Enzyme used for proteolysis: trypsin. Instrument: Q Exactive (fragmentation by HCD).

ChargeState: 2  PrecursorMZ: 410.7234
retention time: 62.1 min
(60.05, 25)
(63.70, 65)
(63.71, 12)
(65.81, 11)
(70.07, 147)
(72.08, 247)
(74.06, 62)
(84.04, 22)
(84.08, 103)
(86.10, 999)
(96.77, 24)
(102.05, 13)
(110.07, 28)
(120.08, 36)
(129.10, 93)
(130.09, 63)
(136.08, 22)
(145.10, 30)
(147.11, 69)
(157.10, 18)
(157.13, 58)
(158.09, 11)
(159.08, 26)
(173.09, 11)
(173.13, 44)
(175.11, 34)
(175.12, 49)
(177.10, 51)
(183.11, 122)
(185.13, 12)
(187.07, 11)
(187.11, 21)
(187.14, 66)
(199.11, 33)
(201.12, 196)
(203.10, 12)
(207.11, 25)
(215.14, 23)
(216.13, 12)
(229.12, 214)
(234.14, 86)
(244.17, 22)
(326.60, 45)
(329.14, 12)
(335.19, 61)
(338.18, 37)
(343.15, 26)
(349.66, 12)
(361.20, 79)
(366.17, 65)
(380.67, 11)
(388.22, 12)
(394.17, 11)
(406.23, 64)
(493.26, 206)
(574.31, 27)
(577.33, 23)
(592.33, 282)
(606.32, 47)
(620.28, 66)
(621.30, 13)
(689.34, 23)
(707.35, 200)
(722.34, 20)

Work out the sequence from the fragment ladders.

In neutral form, the 2+ precursor at m/z 410.7234 has a mass of 819.432 Da.

y series read C-terminus first; origin at water plus a proton (19.018):
y1 147.11: +128.09 = K
y2 234.14: +87.03 = S
y3 335.19: +101.05 = T
y4 406.23: +71.04 = A
y5 493.26: +87.03 = S
y6 592.33: +99.07 = V
y7 707.35: +115.02 = D
Remainder from the last y ion to MH+: 113.09 = L/I

The peptide matched here is LDVSATSK; its mass is calculated as 819.434 Da. The ladders do not distinguish L from I.

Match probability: 99%
Fragment annotation: y1 at 147.11 | y2 at 234.14 | y3 at 335.19 | y4 at 406.23 | y5 at 493.26 | y6 at 592.33 | y7 at 707.35 | b2 at 229.12 | y1-H2O at 129.10 | y1-NH3 at 130.09 | y2-H2O at 216.13 | y4-H2O at 388.22 | y7-H2O at 689.34 | a2 at 201.12 | int AT-CO at 145.10 | int SA at 159.08 | int AT at 173.09 | int VS at 187.11 | Imm-S at 60.05 | Imm-V at 72.08 | Imm-T at 74.06 | Imm-K-NH3 at 84.08 | Imm-L/I at 86.10